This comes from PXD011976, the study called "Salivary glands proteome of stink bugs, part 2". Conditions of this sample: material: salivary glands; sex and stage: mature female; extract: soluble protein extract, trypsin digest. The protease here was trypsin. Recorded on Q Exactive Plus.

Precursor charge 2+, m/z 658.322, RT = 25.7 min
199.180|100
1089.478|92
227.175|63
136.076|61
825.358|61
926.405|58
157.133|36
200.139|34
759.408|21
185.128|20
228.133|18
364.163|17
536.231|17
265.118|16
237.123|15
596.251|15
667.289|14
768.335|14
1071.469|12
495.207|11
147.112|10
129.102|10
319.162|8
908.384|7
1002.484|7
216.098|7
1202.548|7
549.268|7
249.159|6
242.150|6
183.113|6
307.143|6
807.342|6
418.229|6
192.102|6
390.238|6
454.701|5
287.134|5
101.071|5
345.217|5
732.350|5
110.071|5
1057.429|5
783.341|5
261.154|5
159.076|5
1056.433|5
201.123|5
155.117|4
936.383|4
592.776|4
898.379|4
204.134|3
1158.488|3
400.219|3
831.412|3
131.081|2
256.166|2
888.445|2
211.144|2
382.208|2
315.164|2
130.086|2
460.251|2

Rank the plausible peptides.
  LLYTGTATMGC[Carbamidomethyl]K | 99%

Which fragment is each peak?
129.102 [y1-H2O]; 130.086 [y1-NH3]; 131.081 [internal TG-CO]; 136.076 [imm Y]; 147.112 [y1]; 159.076 [internal TG]; 199.180 [a2]; 227.175 [b2]; 237.123 [internal YT-CO]; 265.118 [internal YT]; 307.143 [y2]; 364.163 [y3]; 390.238 [b3]; 454.701 [y9-H2O²⁺]; 495.207 [y4]; 536.231 [y10-H2O²⁺]; 592.776 [y11-H2O²⁺]; 596.251 [y5]; 667.289 [y6]; 768.335 [y7]; 807.342 [y8-H2O]; 825.358 [y8]; 926.405 [y9]; 1089.478 [y10]; 1202.548 [y11]

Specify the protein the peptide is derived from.
Group XIIA secretory phospholipase A2 (NEZAVI_LOCUS13808, A0A9P0HP22), residues 162 to 173.

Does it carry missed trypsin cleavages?
Missed sites: 0.

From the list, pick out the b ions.
b2 and b3.